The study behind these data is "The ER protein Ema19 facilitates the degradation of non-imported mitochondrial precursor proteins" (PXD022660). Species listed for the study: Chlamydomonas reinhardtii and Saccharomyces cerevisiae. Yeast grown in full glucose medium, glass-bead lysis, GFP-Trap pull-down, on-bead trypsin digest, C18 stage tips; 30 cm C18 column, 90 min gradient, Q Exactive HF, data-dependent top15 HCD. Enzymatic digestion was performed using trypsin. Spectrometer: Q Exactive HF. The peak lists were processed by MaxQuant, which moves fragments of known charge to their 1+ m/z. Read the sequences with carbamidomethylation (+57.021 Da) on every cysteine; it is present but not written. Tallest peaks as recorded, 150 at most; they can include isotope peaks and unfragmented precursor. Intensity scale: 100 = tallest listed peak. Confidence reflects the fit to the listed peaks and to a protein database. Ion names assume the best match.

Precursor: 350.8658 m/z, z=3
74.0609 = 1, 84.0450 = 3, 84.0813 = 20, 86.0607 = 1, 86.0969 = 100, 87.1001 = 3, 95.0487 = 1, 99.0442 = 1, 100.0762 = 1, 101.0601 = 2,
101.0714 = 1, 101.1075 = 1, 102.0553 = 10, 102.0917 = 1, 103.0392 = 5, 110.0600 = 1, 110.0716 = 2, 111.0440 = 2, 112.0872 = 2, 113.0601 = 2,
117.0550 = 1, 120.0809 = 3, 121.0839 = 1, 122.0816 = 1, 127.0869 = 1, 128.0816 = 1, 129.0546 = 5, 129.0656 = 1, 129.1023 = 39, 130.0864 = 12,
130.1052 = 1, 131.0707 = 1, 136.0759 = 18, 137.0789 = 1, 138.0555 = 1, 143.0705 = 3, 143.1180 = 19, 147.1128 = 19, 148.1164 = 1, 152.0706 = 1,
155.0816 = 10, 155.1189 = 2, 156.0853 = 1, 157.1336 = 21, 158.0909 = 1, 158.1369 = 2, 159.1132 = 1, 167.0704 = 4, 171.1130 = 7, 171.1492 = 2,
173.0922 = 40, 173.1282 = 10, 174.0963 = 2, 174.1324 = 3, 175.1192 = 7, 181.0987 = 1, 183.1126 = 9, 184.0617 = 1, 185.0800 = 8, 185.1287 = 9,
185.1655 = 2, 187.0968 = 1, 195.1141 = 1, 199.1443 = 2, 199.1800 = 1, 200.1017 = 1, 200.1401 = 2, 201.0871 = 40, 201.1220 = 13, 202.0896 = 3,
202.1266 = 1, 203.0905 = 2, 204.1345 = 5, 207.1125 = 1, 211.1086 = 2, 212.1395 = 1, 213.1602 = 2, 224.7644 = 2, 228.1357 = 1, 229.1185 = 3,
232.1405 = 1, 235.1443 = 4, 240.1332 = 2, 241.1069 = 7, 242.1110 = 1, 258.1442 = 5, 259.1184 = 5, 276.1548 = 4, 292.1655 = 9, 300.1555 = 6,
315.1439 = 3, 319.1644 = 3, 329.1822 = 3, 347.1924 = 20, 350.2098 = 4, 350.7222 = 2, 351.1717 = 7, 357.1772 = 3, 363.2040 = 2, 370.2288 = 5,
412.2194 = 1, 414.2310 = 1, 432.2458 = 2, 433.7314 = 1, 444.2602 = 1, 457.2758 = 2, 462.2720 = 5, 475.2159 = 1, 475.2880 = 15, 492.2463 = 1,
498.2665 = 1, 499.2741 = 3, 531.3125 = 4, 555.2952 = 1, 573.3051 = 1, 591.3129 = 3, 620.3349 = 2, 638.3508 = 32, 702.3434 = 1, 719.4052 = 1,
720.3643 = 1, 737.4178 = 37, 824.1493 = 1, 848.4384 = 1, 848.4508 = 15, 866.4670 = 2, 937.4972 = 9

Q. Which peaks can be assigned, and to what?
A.
147.1128: y1
74.0609: y1²⁺
276.1548: y2
347.1924: y3
475.2880: y4
638.3508: y5
737.4178: y6
866.4670: y7
433.7314: y7²⁺
937.4972: y8
185.1287: b2
129.1023: y1-H2O
130.0864: y1-NH3
258.1442: y2-H2O
329.1822: y3-H2O
457.2758: y4-H2O
620.3349: y5-H2O
719.4052: y6-H2O
848.4508: y7-H2O
157.1336: a2
173.0922: internal-AE-CO
200.1401: internal-KA
201.0871: internal-AE
201.1220: internal-EV-CO
211.1086: internal-EV-H2O
229.1185: internal-EV
292.1655: internal-YK
300.1555: internal-AEV
363.2040: internal-YKA
462.2720: internal-VYKA
492.2463: internal-YKAE
84.0450: imm(E-H2O)
84.0813: imm(K-NH3)
86.0969: imm(L/I)
101.1075: imm(K)
102.0553: imm(E)
136.0759: imm(Y)
87.1001: imm(L/I) iso1
130.1052: y1-H2O iso1
137.0789: imm(Y) iso1
148.1164: y1 iso1
158.1369: a2 iso1
174.0963: internal-AE-CO iso1
202.0896: internal-AE iso1
202.1266: internal-EV-CO iso1

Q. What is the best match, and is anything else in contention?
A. LAEVYKAEK
How sure: 0.99
Other candidates: nothing close

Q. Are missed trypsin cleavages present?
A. Missed cleavage count: 1; located after K6.

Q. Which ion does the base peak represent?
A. The ion at m/z 86.0969 is imm(L/I), corresponding to the immonium ion of leucine or isoleucine.